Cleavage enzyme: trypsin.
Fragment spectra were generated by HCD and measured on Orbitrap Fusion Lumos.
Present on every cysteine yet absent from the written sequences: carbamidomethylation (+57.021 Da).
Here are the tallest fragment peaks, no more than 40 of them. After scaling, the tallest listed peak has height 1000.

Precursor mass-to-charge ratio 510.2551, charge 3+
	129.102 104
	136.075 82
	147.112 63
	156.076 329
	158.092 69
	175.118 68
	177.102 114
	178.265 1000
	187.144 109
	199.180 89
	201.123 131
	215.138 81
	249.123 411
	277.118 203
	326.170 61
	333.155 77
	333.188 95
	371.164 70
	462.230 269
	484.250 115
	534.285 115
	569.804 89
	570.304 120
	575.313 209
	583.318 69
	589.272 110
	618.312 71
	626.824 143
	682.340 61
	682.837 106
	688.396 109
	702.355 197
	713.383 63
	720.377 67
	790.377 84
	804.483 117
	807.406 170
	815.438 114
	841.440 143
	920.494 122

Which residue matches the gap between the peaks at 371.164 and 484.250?
Here the gap is 113.086, a match for leucine or isoleucine (L/I) with its residue mass of 113.084.

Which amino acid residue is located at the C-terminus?
H (histidine).

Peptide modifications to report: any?
No reportable modification.

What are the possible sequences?
* FENAFLSHVISQH, very strong

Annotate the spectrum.
y1 156.08
y3 371.16
y4 484.25
y5 583.32
y6 720.38
y7 807.41
y8 920.49
y9^2 534.29
y10^2 569.80
y11^2 626.82
b2 277.12
y7-NH3 790.38
y11-NH3^2 618.31
y12-H2O^2 682.34
y12-NH3^2 682.84
a2 249.12
int(LS) 201.12
int(NAF) 333.16
y10^2 M+1 570.30

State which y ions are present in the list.
y1, y3, y4, y5, y6, y7, y8, y9, y10 and y11.

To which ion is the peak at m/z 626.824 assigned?
m/z 626.824, ion y11^2, the last 11 residues (NAFLSHVISQH), charge 2+.

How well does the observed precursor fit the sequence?
The computed m/z is 510.2563; the error is therefore -2.3 ppm.

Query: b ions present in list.
b2.